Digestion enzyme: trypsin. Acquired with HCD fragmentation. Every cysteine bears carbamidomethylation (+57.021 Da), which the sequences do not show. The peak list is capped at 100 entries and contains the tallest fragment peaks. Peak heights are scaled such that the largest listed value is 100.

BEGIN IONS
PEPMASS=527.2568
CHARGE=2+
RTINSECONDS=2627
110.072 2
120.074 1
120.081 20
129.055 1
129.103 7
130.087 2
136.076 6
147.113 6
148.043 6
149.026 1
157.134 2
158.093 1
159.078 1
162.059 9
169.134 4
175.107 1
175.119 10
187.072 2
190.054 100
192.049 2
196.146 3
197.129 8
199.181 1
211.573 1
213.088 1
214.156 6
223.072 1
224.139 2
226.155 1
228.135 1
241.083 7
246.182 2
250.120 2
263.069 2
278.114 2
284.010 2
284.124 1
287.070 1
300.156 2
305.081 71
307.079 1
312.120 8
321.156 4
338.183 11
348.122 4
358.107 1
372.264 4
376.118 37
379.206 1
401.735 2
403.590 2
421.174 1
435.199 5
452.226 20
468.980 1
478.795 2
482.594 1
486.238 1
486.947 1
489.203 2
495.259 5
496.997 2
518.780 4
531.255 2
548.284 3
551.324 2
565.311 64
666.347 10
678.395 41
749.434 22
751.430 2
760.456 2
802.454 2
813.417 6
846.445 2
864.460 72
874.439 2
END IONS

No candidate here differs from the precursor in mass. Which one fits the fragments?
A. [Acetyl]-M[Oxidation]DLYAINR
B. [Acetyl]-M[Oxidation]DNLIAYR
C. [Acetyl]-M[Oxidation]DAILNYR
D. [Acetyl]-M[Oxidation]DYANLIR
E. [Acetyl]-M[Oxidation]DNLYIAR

C, sequence [Acetyl]-M[Oxidation]DAILNYR. Ion matches (b and y): 5 for A, 6 for B, 11 for C, 5 for D and 5 for E.

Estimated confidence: confident, 99%
Labelled peaks: [(136.076, "immonium Y"), (158.093, "y1-NH3"), (159.078, "internal-DA-CO"), (162.059, "a1"), (175.119, "y1"), (187.072, "internal-DA"), (190.054, "b1"), (228.135, "internal-LN"), (241.083, "b2-CH4SO"), (250.120, "internal-NY-CO"), (278.114, "internal-NY"), (287.070, "b2-H2O"), (300.156, "internal-DAI"), (305.081, "b2"), (312.120, "b3-CH4SO"), (321.156, "y2-NH3"), (338.183, "y2"), (348.122, "a3"), (358.107, "b3-H2O"), (376.118, "b3"), (435.199, "y3-NH3"), (452.226, "y3"), (489.203, "b4"), (495.259, "precursor-CH4SO(2+)"), (548.284, "y4-NH3"), (565.311, "y4"), (678.395, "y5"), (749.434, "y6"), (846.445, "y7-H2O"), (864.460, "y7")]